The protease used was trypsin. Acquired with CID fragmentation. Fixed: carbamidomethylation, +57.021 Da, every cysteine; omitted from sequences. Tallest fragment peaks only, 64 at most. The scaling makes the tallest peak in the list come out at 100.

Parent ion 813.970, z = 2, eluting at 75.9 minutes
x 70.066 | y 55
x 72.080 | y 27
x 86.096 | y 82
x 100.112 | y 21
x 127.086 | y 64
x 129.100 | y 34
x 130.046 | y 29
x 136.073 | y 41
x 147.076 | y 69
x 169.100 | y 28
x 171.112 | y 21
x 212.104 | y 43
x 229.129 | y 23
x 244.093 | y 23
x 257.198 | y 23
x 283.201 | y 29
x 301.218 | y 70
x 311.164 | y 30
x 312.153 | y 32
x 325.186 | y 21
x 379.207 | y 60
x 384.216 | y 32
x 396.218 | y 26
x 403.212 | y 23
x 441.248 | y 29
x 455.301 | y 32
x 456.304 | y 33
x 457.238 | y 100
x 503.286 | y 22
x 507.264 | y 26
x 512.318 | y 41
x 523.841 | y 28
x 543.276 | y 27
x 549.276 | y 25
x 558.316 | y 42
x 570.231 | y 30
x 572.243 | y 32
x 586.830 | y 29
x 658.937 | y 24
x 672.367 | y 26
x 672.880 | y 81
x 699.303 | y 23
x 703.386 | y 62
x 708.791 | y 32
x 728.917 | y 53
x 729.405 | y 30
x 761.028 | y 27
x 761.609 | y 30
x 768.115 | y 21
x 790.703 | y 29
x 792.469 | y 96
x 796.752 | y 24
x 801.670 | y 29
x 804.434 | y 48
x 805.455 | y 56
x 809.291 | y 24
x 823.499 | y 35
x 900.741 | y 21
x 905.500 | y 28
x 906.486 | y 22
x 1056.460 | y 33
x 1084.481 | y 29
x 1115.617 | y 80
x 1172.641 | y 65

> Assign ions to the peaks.
379.207 -> y3 +GFR | 507.264 -> y5 +GA | 703.386 -> y7 +PV | 804.434 -> y8 +T | 1115.617 -> y11 +PLT | 558.316 -> y11²⁺ | 1172.641 -> y12 +G | 586.830 -> y12²⁺ | 672.367 -> y13²⁺ +K(carb) | 728.917 -> y14²⁺ +I | 171.112 -> b2 +VA | 455.301 -> b4 +IK(carb) | 512.318 -> b5 +G | 823.499 -> b8 +PLT | 805.455 -> p-NH3²⁺ | 325.186 -> PVGA internal | 70.066 -> imm P | 72.080 -> imm V | 86.096 -> imm L/I

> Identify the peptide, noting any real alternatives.
VAIK(carb)GPLTTPVGAGFR (high)

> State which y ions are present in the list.
y3, y5, y7, y8, y11, y12, y13 and y14.

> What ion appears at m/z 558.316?
The signal at m/z 558.316 is annotated y11²⁺: the last 11 residues (PLTTPVGAGFR), charge 2+.

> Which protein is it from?
Isocitrate dehydrogenase (NADP(+)) (icd, I3R7T1), residues 95 to 110.

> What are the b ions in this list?
b2, b4, b5 and b8.